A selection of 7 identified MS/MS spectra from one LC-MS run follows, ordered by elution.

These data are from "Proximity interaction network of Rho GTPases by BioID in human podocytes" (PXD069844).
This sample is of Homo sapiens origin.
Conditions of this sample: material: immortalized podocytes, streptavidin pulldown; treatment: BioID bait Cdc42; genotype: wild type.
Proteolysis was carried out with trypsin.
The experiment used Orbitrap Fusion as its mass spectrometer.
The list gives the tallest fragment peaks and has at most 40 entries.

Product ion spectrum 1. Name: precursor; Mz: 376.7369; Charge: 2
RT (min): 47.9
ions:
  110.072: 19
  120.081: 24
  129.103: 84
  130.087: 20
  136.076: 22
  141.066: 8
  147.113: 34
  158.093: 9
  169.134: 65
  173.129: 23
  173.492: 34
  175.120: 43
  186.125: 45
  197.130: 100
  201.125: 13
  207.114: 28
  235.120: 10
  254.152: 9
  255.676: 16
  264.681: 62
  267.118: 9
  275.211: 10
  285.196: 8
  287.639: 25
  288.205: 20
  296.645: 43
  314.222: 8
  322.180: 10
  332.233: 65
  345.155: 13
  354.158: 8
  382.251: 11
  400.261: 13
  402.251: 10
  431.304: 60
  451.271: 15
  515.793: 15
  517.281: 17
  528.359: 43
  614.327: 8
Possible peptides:
- (-17.03)-QLPVGKK, 0.99
Mass error: +0.0 ppm; Species: Homo sapiens
Ions assigned:
mz,ion
129.103,y1-H2O
130.087,y1-NH3
147.113,y1
186.125,GK internal
197.130,a2
207.114,b2-H2O
254.152,PVG internal
264.681,y5^2+
275.211,y2
285.196,VGK internal
314.222,y3-H2O
322.180,b3
332.233,y3
382.251,PVGK internal
431.304,y4
528.359,y5

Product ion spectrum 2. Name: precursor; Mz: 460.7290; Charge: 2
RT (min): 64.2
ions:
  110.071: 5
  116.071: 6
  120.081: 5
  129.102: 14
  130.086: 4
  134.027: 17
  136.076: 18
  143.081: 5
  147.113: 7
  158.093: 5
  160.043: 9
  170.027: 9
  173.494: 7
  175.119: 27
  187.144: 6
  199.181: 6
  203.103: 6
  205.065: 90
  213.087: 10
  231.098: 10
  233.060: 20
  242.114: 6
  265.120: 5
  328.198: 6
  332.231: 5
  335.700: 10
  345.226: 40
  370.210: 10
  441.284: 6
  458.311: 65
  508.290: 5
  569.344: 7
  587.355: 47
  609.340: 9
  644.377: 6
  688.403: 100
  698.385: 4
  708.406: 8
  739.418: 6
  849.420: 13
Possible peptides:
- AC(+58.01)TELGIR, 0.99
Mass error: +0.1 ppm; Species: Homo sapiens
Ions assigned:
mz,ion
158.093,y1-NH3
175.119,y1
203.103,TE-CO internal
205.065,a2
213.087,TE-H2O internal
231.098,TE internal
233.060,b2
328.198,y3-NH3
335.700,y6-H2O^2+
345.226,y3
441.284,y4-NH3
458.311,y4
569.344,y5-H2O
587.355,y5
688.403,y6
849.420,y7

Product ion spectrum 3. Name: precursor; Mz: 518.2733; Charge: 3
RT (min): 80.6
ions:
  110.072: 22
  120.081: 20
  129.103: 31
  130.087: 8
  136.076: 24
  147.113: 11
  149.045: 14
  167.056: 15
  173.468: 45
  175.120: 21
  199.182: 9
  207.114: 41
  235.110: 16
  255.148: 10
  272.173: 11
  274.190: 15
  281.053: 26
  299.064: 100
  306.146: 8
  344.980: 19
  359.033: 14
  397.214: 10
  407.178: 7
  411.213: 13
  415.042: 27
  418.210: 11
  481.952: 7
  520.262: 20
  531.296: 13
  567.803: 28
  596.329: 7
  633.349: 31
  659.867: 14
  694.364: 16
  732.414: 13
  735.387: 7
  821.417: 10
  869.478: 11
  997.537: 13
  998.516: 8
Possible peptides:
- SFALHGAHVILAC(+58.01)R, 0.99
Mass error: +0.0 ppm; Species: Homo sapiens
Ions assigned:
mz,ion
110.072,Imm-H
120.081,Imm-F
175.120,y1
207.114,a2
235.110,b2
306.146,b3
407.178,y3
411.213,b8^2+
520.262,y4
567.803,y10^2+
633.349,y5
659.867,y12^2+
732.414,y6
821.417,b8
869.478,y7
997.537,y9

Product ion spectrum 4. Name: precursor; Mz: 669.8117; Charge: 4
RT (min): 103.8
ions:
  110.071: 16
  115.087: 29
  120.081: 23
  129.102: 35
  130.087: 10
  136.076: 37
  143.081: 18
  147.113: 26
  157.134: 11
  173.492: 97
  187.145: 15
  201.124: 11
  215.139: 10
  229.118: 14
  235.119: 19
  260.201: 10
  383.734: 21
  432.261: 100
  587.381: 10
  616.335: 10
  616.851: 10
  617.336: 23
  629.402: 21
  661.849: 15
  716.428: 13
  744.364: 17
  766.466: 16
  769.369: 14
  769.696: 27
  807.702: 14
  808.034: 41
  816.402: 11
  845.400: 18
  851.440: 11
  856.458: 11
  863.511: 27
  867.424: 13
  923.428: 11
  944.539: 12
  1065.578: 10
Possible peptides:
- AALDC(+58.01)STSHLDEFYSDPHAVAGALK, 0.90
Mass error: +0.1 ppm; Species: Homo sapiens
Ions assigned:
mz,ion
110.071,Imm-H
115.087,a2
120.081,Imm-F
129.102,y1-H2O
130.087,y1-NH3
136.076,Imm-Y
143.081,b2
147.113,y1
201.124,LD-CO internal
229.118,LD internal
235.119,PH internal
260.201,y2
383.734,y8^2+
432.261,y9^2+
629.402,y7
744.364,y14-NH3^2+
766.466,y8
769.369,y21^3+
769.696,y21^3+ 13C
807.702,y22^3+
845.400,y23^3+
863.511,y9
1065.578,y11

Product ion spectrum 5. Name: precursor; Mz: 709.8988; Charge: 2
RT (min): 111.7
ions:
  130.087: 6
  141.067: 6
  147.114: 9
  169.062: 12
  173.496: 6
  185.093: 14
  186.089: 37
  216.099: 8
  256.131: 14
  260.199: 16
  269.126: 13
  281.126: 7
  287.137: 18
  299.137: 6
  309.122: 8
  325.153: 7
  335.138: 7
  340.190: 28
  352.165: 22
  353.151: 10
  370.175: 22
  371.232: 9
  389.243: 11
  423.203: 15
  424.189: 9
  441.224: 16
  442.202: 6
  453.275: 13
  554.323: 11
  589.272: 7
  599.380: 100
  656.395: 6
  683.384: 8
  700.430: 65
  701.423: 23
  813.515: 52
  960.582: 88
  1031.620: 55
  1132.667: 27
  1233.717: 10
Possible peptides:
- ANTTAFLTPLEIK, 0.99
Mass error: +1.0 ppm; Species: Homo sapiens
Ions assigned:
mz,ion
130.087,y1-NH3
147.114,y1
169.062,b2-NH3
186.089,b2
216.099,NT internal
260.199,y2
269.126,b3-H2O
287.137,b3
340.190,PLE internal
370.175,b4-H2O
371.232,y3-H2O
389.243,y3
453.275,PLEI internal
599.380,y5
700.430,y6
813.515,y7
960.582,y8
1031.620,y9
1132.667,y10
1233.717,y11

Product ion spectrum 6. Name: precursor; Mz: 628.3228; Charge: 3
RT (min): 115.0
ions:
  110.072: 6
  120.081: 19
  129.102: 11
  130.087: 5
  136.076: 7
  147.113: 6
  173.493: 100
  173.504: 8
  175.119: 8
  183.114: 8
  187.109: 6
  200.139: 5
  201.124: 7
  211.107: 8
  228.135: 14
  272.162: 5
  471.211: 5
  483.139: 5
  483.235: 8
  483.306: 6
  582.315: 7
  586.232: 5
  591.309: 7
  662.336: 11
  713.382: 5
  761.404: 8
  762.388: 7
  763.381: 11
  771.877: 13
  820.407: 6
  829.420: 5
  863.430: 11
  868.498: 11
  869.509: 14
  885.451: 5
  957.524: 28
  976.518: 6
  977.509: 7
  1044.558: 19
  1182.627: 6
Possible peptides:
- LNLSC(+58.01)IHSPVVNELMR, 0.99
Mass error: +1.3 ppm; Species: Homo sapiens
Ions assigned:
mz,ion
110.072,Imm-H
175.119,y1
200.139,a2
211.107,b2-NH3
228.135,b2
582.315,y10-H2O^2+
591.309,y10^2+
662.336,y5
761.404,y6
771.877,y13^2+
885.451,y15^2+
957.524,y8
1044.558,y9

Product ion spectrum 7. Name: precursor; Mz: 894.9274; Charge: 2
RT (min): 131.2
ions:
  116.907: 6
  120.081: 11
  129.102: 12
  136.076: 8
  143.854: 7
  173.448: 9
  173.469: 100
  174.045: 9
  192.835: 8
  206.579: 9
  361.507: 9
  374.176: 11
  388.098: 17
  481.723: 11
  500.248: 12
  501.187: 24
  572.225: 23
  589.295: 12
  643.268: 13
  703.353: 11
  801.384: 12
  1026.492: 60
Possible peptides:
- C(+58.01)VIFEIPGAPDDEAVR, 0.90
Mass error: +0.1 ppm; Species: Homo sapiens
Ions assigned:
mz,ion
120.081,Imm-F
374.176,b3
589.295,y5
801.384,y7
1026.492,y10